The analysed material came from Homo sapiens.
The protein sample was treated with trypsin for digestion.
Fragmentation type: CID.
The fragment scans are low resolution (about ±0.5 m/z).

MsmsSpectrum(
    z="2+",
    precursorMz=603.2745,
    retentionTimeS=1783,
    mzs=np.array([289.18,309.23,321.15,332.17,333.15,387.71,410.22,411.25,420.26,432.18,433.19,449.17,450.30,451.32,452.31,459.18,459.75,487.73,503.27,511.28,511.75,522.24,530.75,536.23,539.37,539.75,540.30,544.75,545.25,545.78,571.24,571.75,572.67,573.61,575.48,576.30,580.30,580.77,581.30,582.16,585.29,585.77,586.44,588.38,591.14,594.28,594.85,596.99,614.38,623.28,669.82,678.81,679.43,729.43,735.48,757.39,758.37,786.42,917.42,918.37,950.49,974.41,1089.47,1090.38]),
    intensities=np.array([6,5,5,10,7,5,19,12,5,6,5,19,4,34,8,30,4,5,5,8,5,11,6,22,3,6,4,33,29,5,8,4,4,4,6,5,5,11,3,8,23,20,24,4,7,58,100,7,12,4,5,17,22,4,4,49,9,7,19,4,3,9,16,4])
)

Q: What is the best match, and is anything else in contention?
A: [TMTpro]-DSSYC[Carbamidomethyl]GNV
Assignment confidence: high

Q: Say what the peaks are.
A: y3 at 289.18; b1 at 420.26; y4-NH3 at 432.18; y4 at 449.17; y4+i at 450.30; b4 at 757.39; b4+i at 758.37; y7 at 786.42; b5 at 917.42; b5+i at 918.37; b6 at 974.41

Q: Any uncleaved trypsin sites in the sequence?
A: Zero.

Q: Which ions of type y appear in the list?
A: y3, y4 and y7.